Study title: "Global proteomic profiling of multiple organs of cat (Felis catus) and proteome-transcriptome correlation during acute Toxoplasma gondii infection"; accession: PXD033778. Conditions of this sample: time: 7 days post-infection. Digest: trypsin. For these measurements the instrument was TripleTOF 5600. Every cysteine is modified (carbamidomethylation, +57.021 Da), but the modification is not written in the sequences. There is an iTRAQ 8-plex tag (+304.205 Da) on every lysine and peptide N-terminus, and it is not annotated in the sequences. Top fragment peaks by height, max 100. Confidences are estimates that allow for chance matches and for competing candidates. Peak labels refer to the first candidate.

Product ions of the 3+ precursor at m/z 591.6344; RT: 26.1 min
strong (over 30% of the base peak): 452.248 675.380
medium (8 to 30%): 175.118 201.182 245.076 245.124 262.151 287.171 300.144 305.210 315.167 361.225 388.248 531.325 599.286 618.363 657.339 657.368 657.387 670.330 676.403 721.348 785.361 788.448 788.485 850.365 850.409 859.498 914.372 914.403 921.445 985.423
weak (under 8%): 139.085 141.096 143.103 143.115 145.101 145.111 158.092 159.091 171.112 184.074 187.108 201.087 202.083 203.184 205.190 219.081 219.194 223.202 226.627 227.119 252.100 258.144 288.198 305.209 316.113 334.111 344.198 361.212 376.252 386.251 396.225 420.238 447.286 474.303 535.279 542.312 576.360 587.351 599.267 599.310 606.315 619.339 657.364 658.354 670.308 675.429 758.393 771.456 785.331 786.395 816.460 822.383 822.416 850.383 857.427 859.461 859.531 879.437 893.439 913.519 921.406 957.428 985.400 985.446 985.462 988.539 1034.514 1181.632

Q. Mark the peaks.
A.
y1	175.118
y2	262.151
y3	361.225
y4	474.303
y5	531.325
y6	618.363
y7	675.380
y8	788.448
y9	859.498
y10	988.539
b1	452.248
b2	599.286
b3	670.330
b4	785.361
b5	914.403
b6	985.423
y1-NH3	158.092
y2-NH3	245.124
y3-NH3	344.198
y7-H2O	657.368
y7-NH3	658.354
b4-CH4SO	721.348
b7-CH4SO	1034.514
a6	957.428
internal LG	171.112
internal VS	187.108
internal EA	201.087
internal GSG	202.083
internal M[+15.9949]A	219.081
internal DE	245.076
internal LGS	258.144
internal LGSG	315.167
internal ADE	316.113
cleaved tag	305.210

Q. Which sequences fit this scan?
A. M[+15.9949]M[+15.9949]ADEALGSGLVSR (99%)